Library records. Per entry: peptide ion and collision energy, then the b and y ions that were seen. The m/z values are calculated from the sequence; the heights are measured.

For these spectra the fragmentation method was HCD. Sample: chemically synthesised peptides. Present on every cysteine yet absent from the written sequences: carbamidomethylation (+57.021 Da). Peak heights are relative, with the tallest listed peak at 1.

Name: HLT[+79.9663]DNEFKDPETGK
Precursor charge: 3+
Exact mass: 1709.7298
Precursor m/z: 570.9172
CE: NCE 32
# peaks
pic 147.113 / 0.170 "y1"
pic 204.134 / 0.180 "y2"
pic 251.150 / 0.570 "b2"
pic 305.182 / 0.310 "y3"
pic 387.703 / 0.060 "y7^2"
pic 395.642 / 0.040 "b6^2"
pic 432.164 / 0.060 "b3"
pic 434.225 / 0.060 "y4"
pic 461.237 / 0.120 "y8^2"
pic 531.277 / 1.000 "y5"
pic 547.191 / 0.090 "b4"
pic 582.780 / 0.080 "y10^2"
pic 590.737 / 0.170 "b9^2"
pic 646.304 / 0.370 "y6"
pic 661.234 / 0.160 "b5"
pic 774.399 / 0.250 "y7"
pic 790.277 / 0.290 "b6"
pic 921.468 / 0.130 "y8"
pic 937.345 / 0.100 "b7"

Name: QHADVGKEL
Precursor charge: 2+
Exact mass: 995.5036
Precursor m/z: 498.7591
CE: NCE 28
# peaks
pic 132.102 / 0.136 "y1"
pic 261.145 / 0.182 "y2"
pic 266.125 / 0.318 "b2"
pic 337.162 / 0.136 "b3"
pic 433.212 / 0.364 "b8^2"
pic 434.730 / 0.409 "y8^2"
pic 446.261 / 0.636 "y4"
pic 545.329 / 0.545 "y5"
pic 608.279 / 0.318 "b6"
pic 660.356 / 0.409 "y6"
pic 731.393 / 1.000 "y7"

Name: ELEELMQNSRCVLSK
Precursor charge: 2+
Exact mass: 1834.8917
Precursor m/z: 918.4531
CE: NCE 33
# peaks
pic 147.113 / 0.627 "y1"
pic 234.145 / 1.000 "y2"
pic 243.134 / 0.552 "b2"
pic 347.229 / 0.522 "y3"
pic 372.177 / 0.612 "b3"
pic 501.219 / 0.433 "b4"
pic 611.805 / 0.134 "y10^2"
pic 614.303 / 0.299 "b5"
pic 732.869 / 0.388 "y12^2"
pic 745.344 / 0.179 "b6"
pic 797.390 / 0.299 "y13^2"
pic 849.461 / 0.254 "y7"
pic 853.932 / 0.164 "y14^2"
pic 963.504 / 0.478 "y8"
pic 1091.563 / 0.806 "y9"
pic 1222.603 / 0.970 "y10"
pic 1335.687 / 0.418 "y11"
pic 1390.609 / 0.179 "b11"
pic 1464.730 / 0.284 "y12"
pic 1489.677 / 0.284 "b12"
pic 1602.761 / 0.328 "b13"

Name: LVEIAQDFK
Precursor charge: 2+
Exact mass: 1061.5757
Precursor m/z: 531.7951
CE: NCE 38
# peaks
pic 147.113 / 0.400 "y1"
pic 213.160 / 0.780 "b2"
pic 294.181 / 0.930 "y2"
pic 342.202 / 0.260 "b3"
pic 409.208 / 0.550 "y3"
pic 537.267 / 0.260 "y4"
pic 608.304 / 1.000 "y5"
pic 721.388 / 0.430 "y6"
pic 850.430 / 0.760 "y7"
pic 949.499 / 0.160 "y8"

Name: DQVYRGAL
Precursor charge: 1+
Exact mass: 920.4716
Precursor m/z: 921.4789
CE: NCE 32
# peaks
pic 244.093 / 0.450 "b2"
pic 343.161 / 0.320 "b3"
pic 416.262 / 0.040 "y4"
pic 506.225 / 0.040 "b4"
pic 579.325 / 0.050 "y5"
pic 662.326 / 0.220 "b5"
pic 678.393 / 0.030 "y6"
pic 719.347 / 0.030 "b6"
pic 790.384 / 0.040 "b7"
pic 806.452 / 1.000 "y7"

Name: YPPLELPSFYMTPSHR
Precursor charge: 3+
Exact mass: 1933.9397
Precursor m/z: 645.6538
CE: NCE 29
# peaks
pic 175.119 / 0.140 "y1"
pic 248.635 / 0.170 "y4^2"
pic 261.123 / 0.290 "b2"
pic 299.159 / 0.120 "y5^2"
pic 364.679 / 0.030 "y6^2"
pic 399.210 / 0.080 "y3"
pic 446.211 / 0.080 "y7^2"
pic 471.260 / 0.020 "b4"
pic 496.263 / 1.000 "y4"
pic 519.745 / 0.030 "y8^2"
pic 597.310 / 0.640 "y5"
pic 600.303 / 0.070 "b5"
pic 611.787 / 0.250 "y10^2"
pic 668.329 / 0.110 "y11^2"
pic 713.387 / 0.210 "b6"
pic 728.351 / 0.580 "y6"
pic 732.851 / 0.070 "y12^2"
pic 837.919 / 0.490 "y14^2"
pic 886.445 / 0.070 "y15^2"
pic 891.414 / 0.310 "y7"
pic 897.472 / 0.110 "b8"
pic 1038.483 / 0.100 "y8"
pic 1044.540 / 0.390 "b9"
pic 1125.515 / 0.100 "y9"
pic 1207.603 / 0.090 "b10"
pic 1222.567 / 0.740 "y10"
pic 1335.651 / 0.050 "y11"
pic 1464.694 / 0.060 "y12"

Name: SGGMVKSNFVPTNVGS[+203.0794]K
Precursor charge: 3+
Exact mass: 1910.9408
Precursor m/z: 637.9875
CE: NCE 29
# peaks
pic 147.113 / 0.010 "y1"
pic 202.082 / 0.040 "b3"
pic 333.123 / 0.110 "b4"
pic 432.191 / 0.120 "b5"
pic 453.232 / 0.030 "y7^2"
pic 454.718 / 0.030 "b9^2"
pic 560.286 / 0.040 "b6"
pic 647.318 / 0.040 "b7"
pic 761.361 / 0.130 "b8"
pic 855.940 / 1.000 "y14^2"
pic 905.457 / 0.280 "y7"
pic 908.429 / 0.340 "b9"
pic 1007.498 / 0.190 "b10"
pic 1151.594 / 0.020 "y9"
pic 1418.710 / 0.010 "b14"

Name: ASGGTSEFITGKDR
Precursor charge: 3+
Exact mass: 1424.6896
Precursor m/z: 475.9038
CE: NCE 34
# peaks
pic 159.076 / 0.280 "b2"
pic 175.119 / 0.250 "y1"
pic 216.098 / 0.070 "b3"
pic 238.135 / 0.020 "y4^2"
pic 273.119 / 0.020 "b4"
pic 288.659 / 0.070 "y5^2"
pic 290.146 / 0.080 "y2"
pic 345.201 / 0.040 "y6^2"
pic 418.241 / 0.050 "y3"
pic 418.735 / 0.110 "y7^2"
pic 475.262 / 0.400 "y4"
pic 483.256 / 0.060 "y8^2"
pic 526.772 / 0.170 "y9^2"
pic 568.783 / 0.020 "b12^2"
pic 576.310 / 1.000 "y5"
pic 605.807 / 0.090 "y11^2"
pic 634.318 / 0.160 "y12^2"
pic 677.833 / 0.070 "y13^2"
pic 689.394 / 0.540 "y6"
pic 836.462 / 0.580 "y7"
pic 965.505 / 0.210 "y8"
pic 1052.537 / 0.200 "y9"
pic 1153.585 / 0.010 "y10"